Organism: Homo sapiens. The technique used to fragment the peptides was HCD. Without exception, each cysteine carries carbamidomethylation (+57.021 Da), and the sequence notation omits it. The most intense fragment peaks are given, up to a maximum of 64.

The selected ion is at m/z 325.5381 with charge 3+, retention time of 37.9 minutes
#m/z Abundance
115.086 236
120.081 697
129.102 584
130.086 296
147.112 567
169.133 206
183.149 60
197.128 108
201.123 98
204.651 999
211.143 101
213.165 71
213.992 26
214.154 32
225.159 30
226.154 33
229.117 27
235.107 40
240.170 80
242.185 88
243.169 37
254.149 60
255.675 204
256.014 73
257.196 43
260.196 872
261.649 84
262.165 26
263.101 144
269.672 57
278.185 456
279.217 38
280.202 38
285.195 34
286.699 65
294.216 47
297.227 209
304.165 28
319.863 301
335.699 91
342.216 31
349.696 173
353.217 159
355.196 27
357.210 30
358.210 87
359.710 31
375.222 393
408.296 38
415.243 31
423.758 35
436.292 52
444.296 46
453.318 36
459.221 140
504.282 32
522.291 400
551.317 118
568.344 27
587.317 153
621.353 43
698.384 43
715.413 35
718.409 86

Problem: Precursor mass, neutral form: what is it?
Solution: The calculation (m/z − 1.00728) × 3 returns 973.592 Da.

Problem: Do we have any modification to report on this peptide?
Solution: No, none.

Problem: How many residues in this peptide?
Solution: 8 residues long.

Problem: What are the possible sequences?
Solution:
#1 KKPVFDLK (99%)

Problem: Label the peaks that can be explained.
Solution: {"y2+": 260.20, "immonium F": 120.08, "b2++": 129.10, "y1+": 147.11, "y4+": 522.29, "y3+": 375.22, "precursor-NH3+++": 319.86, "y1-NH3+": 130.09, "PV-CO internal": 169.13, "b6-NH3++": 349.70, "FD internal": 263.10, "PVFD internal": 459.22, "PV internal": 197.13, "DL-CO internal": 201.12, "y2-H2O+": 242.19, "b6++": 358.21, "y6+": 718.41, "y4++": 261.65, "b2-NH3+": 240.17, "b4-NH3+": 436.29, "y5+": 621.35, "b2+": 257.20, "b6-NH3+": 698.38, "FD-CO internal": 235.11, "y2-NH3+": 243.17, "b4+": 453.32, "y7++": 423.76, "b6+": 715.41, "KP internal": 226.15, "y4-H2O+": 504.28, "y6++": 359.71, "y7-NH3++": 415.24, "y3-H2O+": 357.21, "DL internal": 229.12}

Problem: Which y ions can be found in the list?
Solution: y1, y2, y3, y4, y5, y6 and y7.

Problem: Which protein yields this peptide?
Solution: Nucleolar and spindle-associated protein 1 (NUSAP1, Q9BXS6), residues 354 to 361.

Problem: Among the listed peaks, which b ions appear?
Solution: b2, b4 and b6.

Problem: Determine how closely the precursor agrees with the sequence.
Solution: Theoretical m/z = 325.5393, thus error = -3.7 ppm.